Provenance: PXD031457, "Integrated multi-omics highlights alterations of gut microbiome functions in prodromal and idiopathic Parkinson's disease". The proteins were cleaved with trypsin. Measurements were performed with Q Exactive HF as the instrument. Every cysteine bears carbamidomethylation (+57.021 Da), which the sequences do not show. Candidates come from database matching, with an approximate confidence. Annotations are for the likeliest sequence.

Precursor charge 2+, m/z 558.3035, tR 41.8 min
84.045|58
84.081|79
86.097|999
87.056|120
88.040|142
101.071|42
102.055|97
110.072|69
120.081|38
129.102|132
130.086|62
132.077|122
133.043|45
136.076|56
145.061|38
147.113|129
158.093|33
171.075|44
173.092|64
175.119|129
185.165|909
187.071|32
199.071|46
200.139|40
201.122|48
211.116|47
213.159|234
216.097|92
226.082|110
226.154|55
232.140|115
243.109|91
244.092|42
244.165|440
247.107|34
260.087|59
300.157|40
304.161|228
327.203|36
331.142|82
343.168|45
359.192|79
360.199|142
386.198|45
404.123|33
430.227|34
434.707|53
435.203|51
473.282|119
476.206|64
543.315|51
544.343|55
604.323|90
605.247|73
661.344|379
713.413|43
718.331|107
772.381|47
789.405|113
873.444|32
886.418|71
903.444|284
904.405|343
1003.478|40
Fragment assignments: 84.045 (Imm-Q-NH3) | 86.097 (Imm-L/I) | 87.056 (Imm-N) | 101.071 (Imm-Q) | 158.093 (y1-NH3) | 175.119 (y1) | 185.165 (a2) | 213.159 (b2) | 232.140 (y2) | 243.109 (internal NQ) | 327.203 (b3) | 343.168 (y3-NH3) | 360.199 (y3) | 473.282 (y4) | 604.323 (y5) | 661.344 (y6) | 772.381 (y7-NH3) | 789.405 (y7) | 886.418 (y8-NH3) | 903.444 (y8)
Candidate: LVNQGMIQGR
Assignment confidence: confident
Mods: none; Chemical formula: C46H82N16O14S; Explained intensity: 53%; Cleavages seen: 8 of 9; Neutral mass: 1114.592 Da; Stretches of unproven order: L1-V2